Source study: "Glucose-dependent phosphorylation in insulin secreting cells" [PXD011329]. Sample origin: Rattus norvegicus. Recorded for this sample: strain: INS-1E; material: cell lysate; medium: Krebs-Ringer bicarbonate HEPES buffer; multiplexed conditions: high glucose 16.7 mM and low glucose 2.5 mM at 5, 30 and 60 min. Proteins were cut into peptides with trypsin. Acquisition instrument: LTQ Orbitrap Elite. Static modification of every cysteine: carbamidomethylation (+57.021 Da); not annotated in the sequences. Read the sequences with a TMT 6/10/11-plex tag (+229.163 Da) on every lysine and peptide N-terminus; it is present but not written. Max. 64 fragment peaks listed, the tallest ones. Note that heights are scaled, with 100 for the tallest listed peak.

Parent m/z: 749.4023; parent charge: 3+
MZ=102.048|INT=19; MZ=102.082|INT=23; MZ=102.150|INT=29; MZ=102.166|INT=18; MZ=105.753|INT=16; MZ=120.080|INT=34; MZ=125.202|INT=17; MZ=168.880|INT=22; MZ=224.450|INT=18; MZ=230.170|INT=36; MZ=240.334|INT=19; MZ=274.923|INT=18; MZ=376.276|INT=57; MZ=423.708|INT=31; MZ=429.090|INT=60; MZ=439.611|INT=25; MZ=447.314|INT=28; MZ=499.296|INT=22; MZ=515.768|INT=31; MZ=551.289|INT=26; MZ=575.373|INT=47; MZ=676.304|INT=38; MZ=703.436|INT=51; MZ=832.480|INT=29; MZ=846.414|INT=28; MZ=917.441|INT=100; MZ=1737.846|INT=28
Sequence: DDTDLGALAAEIEGAGAAK
Estimated confidence: fairly confident
PTMs: only the fixed ones | Theoretical neutral mass: 2245.1844 Da | Error: +0.3 ppm | Cleavages seen: 8 of 18 | Precursor neutral mass: 2245.185 Da | Residues whose order the peaks leave open: D1-D4, L5-G6, L8-I12, G14-A15, G16-A17
Interpreted peaks:
mz,ion
376.28,y1
447.31,y2
575.37,y4
703.44,y6
832.48,y7
676.30,b4
846.41,b6
917.44,b7
230.17,intact tag